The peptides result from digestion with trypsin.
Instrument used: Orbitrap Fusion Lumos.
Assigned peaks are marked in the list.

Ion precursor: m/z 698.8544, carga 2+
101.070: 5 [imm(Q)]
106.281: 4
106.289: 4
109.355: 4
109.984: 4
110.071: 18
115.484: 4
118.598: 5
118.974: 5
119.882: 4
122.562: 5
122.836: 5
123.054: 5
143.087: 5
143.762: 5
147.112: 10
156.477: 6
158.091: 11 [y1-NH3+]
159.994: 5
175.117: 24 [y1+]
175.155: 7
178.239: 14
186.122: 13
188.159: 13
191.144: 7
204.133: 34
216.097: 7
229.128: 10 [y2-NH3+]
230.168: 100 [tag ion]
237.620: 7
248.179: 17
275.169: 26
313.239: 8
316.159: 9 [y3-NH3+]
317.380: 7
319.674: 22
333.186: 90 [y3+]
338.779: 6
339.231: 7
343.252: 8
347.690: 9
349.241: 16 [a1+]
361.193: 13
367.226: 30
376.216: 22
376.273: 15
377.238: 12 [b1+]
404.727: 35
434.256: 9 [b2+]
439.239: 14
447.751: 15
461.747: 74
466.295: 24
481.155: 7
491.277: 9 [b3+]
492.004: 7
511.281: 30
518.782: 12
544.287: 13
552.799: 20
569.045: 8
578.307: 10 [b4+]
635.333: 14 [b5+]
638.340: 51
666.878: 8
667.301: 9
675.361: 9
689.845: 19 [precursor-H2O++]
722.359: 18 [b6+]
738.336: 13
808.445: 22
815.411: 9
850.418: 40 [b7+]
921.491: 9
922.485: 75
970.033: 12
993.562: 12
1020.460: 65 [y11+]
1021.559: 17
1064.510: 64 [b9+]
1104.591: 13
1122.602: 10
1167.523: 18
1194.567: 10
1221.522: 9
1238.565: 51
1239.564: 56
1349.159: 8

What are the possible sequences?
{"[TMT6plex]-FGGSGSQVDSAR": "99%"}

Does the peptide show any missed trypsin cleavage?
Missed sites: 0.